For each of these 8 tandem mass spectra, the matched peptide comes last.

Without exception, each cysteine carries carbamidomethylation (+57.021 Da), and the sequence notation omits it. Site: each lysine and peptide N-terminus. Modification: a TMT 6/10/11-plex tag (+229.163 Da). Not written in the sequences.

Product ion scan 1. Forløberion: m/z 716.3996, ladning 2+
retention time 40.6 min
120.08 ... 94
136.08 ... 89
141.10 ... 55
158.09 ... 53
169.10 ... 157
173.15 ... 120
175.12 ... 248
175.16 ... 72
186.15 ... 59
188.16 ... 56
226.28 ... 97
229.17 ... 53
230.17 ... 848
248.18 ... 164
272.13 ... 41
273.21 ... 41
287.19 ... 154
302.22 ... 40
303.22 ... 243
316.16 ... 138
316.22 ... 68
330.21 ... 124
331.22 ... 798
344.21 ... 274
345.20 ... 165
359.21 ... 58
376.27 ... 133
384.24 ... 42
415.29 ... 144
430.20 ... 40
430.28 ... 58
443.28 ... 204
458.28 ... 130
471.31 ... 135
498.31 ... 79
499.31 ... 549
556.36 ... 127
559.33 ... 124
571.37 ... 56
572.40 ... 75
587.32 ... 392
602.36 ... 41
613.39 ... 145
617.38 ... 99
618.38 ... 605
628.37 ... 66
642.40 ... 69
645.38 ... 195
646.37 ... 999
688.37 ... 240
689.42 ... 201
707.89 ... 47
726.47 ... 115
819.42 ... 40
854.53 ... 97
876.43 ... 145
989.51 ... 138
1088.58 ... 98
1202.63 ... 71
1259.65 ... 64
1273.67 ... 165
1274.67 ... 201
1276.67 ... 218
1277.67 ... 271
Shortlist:
1. NVIGLQMGTNR (confidence 99%)
Monoisotopic mass: 1430.7867 Da; Intensity explained: 26%
Fragment matches: y1-NH3 = 158.09; y1 = 175.12; cleaved tag = 230.17; y2-NH3 = 272.13; a1 = 316.22; b1 = 344.21; a2 = 415.29; y4-NH3 = 430.20; b2 = 443.28; b3 = 556.36; b4 = 613.39; precursor-NH3++ = 707.89; b5 = 726.47; y7 = 819.42; b6 = 854.53; y8 = 876.43; y9 = 989.51; y10 = 1088.58

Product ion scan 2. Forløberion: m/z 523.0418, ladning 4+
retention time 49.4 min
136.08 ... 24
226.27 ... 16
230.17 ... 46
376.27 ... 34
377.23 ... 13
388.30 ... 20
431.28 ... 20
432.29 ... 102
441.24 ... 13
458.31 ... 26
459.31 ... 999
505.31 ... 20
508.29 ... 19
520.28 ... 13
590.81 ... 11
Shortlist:
1. DLQTHGWLLYQEK (confidence 90%)
Monoisotopic mass: 2088.1410 Da; Intensity explained: 9%
Fragment matches: immonium Y = 136.08; cleaved tag = 230.17; y1 = 376.27; b6++ = 441.24; b8++ = 590.81

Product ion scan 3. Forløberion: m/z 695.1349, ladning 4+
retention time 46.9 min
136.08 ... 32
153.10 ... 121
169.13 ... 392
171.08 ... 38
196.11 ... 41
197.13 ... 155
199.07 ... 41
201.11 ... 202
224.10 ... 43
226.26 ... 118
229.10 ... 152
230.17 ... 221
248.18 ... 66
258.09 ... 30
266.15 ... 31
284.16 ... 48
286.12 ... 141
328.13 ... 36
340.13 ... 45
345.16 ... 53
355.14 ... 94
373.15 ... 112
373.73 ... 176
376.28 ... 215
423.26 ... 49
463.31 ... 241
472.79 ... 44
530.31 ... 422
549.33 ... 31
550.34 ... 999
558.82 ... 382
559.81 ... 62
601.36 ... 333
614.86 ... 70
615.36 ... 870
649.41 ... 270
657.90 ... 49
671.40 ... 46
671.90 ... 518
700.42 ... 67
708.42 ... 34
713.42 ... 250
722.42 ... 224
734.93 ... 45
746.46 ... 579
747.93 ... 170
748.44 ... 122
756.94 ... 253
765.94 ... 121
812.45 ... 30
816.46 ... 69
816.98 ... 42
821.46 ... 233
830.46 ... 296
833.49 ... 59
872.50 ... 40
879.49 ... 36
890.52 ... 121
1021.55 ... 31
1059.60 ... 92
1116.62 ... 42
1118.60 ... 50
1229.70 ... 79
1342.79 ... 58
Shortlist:
1. EKEVDGLLTSEPMGSPVSSK (confidence 98%)
Monoisotopic mass: 2776.5137 Da; Intensity explained: 81%
Fragment matches: internal PV-CO = 169.13; internal PV = 197.13; internal PM-CO = 201.11; internal PM = 229.10; cleaved tag = 230.17; internal SPV-H2O = 266.15; internal SPV = 284.16; internal PMG = 286.12; internal PMGS = 373.15; y5++ = 373.73; y1 = 376.28; b3++ = 423.26; y2 = 463.31; b4++ = 472.79; b5++ = 530.31; y3 = 550.34; b6++ = 558.82; y9++ = 559.81; b7++ = 615.36; y4 = 649.41; b8++ = 671.90; b9-H2O++ = 713.42; b9++ = 722.42; y5 = 746.46; b10-H2O++ = 756.94; b10++ = 765.94; y6-NH3 = 816.46; b11-H2O++ = 821.46; b11++ = 830.46; y6 = 833.49; y7-H2O = 872.50; y7 = 890.52; y8 = 1021.55; b5 = 1059.60; b6 = 1116.62; y9 = 1118.60; b8 = 1342.79

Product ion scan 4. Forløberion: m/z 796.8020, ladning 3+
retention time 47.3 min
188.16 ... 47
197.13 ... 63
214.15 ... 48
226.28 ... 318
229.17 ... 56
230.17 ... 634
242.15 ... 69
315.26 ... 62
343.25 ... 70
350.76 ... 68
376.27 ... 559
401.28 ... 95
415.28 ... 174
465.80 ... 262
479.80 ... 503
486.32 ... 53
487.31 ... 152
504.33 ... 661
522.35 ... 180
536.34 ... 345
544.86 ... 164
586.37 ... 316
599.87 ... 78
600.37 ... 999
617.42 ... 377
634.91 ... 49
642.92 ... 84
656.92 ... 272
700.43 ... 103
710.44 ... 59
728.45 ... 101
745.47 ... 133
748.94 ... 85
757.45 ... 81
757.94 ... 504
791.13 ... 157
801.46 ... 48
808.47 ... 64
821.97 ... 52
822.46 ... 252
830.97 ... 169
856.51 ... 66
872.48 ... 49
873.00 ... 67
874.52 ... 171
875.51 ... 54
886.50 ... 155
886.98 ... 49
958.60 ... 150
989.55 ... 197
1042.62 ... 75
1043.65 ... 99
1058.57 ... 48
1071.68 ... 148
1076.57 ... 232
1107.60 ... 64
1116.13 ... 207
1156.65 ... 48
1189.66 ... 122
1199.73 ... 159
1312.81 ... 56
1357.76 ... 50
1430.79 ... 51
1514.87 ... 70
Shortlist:
1. LKEELQLSDEQLQK (confidence 99%)
Monoisotopic mass: 2387.3880 Da; Intensity explained: 73%
Fragment matches: internal LQ-CO = 214.15; cleaved tag = 230.17; internal LQ = 242.15; a1 = 315.26; b1 = 343.25; b2++ = 350.76; y1 = 376.27; b3++ = 415.28; b4++ = 479.80; y2-H2O = 486.32; y2-NH3 = 487.31; y2 = 504.33; b5++ = 536.34; b6++ = 600.37; y3 = 617.42; b7++ = 656.92; b8++ = 700.43; y4-NH3 = 728.45; y4 = 745.47; b9-H2O++ = 748.94; b9++ = 757.94; precursor-NH3+++ = 791.13; b10++ = 822.46; y5-H2O = 856.51; y5 = 874.52; b11++ = 886.50; b4 = 958.60; y6 = 989.55; y7-H2O = 1058.57; b5 = 1071.68; y7 = 1076.57; y8 = 1189.66; b6 = 1199.73; b7 = 1312.81; y10 = 1430.79; b9 = 1514.87

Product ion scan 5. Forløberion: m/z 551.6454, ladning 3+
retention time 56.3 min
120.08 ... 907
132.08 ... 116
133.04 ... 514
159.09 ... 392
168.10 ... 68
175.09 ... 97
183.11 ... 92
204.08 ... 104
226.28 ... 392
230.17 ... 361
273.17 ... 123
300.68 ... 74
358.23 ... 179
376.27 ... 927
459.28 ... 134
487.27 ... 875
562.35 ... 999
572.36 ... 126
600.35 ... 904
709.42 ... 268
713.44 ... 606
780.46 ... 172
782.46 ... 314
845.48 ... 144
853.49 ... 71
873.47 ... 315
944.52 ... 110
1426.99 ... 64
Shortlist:
1. QELLCAFWK (confidence 99%)
Monoisotopic mass: 1651.9162 Da; Intensity explained: 83%
Fragment matches: immonium F = 120.08; immonium C(cam) = 133.04; immonium W = 159.09; cleaved tag = 230.17; y2-NH3++ = 273.17; b1 = 358.23; y1 = 376.27; a2 = 459.28; b2 = 487.27; y2 = 562.35; a3 = 572.36; b3 = 600.35; y3 = 709.42; b4 = 713.44; y4 = 780.46; b5 = 873.47

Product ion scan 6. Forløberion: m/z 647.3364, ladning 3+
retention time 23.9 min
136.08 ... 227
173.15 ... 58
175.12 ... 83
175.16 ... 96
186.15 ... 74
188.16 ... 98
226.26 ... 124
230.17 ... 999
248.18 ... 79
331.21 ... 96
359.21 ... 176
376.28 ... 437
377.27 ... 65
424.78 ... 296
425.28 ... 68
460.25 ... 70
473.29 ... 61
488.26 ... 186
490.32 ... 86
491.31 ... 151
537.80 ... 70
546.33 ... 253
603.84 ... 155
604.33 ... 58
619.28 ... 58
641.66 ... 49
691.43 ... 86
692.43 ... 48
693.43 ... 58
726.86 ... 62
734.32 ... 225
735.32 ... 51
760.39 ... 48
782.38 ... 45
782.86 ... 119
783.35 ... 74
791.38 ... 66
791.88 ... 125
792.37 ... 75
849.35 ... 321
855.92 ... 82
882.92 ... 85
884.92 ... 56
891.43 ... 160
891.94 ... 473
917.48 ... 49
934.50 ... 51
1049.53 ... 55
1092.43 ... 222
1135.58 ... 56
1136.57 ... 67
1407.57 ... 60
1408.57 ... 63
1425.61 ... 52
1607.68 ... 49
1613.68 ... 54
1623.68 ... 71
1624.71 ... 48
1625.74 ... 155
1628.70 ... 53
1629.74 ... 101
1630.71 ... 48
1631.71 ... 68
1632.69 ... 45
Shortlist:
1. EEMDDQDKDK (confidence 99%)
Monoisotopic mass: 1938.9813 Da; Intensity explained: 49%
Fragment matches: cleaved tag = 230.17; a1 = 331.21; b1 = 359.21; y1 = 376.28; y3++ = 424.78; y2-H2O = 473.29; b2 = 488.26; y2 = 491.31; y5++ = 546.33; y6++ = 603.84; precursor-NH3+++ = 641.66; y8++ = 726.86; b4 = 734.32; b9++ = 782.86; b5 = 849.35; b7 = 1092.43

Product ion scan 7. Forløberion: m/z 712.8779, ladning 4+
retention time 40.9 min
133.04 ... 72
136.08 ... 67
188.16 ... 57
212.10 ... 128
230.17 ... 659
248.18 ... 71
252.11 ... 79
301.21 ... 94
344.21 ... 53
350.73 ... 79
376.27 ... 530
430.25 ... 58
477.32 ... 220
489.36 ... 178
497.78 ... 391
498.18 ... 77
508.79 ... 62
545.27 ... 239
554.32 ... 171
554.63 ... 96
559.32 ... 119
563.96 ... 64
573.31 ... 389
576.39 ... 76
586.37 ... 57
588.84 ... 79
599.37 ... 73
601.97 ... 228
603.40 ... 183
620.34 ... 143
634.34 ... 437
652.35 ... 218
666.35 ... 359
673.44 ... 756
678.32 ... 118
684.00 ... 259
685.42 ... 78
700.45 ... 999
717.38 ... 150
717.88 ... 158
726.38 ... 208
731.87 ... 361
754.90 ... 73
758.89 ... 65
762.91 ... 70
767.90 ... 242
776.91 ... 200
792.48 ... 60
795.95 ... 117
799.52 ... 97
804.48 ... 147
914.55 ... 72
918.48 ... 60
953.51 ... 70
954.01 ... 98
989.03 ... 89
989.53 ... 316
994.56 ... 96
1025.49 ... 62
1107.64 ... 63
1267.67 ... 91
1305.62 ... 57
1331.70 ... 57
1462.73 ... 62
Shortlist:
1. KYEDICPSTHNMDVPNIK (confidence 99%)
Monoisotopic mass: 2847.4868 Da; Intensity explained: 55%
Fragment matches: immonium C(cam) = 133.04; immonium Y = 136.08; internal PN = 212.10; cleaved tag = 230.17; internal HN = 252.11; y4++ = 350.73; y1 = 376.27; y2 = 489.36; b4++ = 497.78; internal HNMD = 498.18; b5++ = 554.32; b10+++ = 563.96; y3-NH3 = 586.37; b11+++ = 601.97; y3 = 603.40; b6++ = 634.34; b13+++ = 684.00; y4 = 700.45; b8-H2O++ = 717.38; b8-NH3++ = 717.88; b8++ = 726.38; b9-H2O++ = 767.90; b9++ = 776.91; y5 = 799.52; y6 = 914.55; b4 = 994.56; b13++ = 1025.49; b5 = 1107.64; b6 = 1267.67

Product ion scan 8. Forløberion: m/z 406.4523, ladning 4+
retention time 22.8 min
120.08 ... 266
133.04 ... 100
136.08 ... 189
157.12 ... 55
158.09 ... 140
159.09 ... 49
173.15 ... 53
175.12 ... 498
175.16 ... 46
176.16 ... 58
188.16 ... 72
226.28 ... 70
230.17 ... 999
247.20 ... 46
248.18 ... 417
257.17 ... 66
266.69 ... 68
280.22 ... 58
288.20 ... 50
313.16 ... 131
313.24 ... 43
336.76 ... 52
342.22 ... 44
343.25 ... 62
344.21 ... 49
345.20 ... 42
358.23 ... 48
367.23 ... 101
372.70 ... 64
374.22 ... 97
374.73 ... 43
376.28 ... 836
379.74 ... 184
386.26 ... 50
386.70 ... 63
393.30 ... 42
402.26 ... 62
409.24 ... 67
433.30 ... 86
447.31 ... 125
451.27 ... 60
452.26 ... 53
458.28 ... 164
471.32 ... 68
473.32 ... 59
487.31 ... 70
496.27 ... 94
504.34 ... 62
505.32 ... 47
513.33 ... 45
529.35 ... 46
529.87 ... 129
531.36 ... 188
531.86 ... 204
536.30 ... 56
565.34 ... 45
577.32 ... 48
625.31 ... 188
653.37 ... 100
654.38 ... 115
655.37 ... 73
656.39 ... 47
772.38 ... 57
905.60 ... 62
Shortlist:
1. HEEFEEGCK (confidence 99%)
Monoisotopic mass: 1621.7812 Da; Intensity explained: 38%
Fragment matches: immonium F = 120.08; immonium C(cam) = 133.04; cleaved tag = 230.17; b3++ = 313.16; b1 = 367.23; y1 = 376.28; b4++ = 386.70; b2 = 496.27; y2 = 536.30; b3 = 625.31; b4 = 772.38

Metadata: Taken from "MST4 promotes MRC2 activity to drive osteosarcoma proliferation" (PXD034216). Sample organism: Homo sapiens. Experimental condition: strain: SaOS-2; material: osteosarcoma cells; tmt mix: MST4 overexpression and empty vector control, three replicates each. Cleavage enzyme: trypsin. Setup: Orbitrap Fusion, HCD.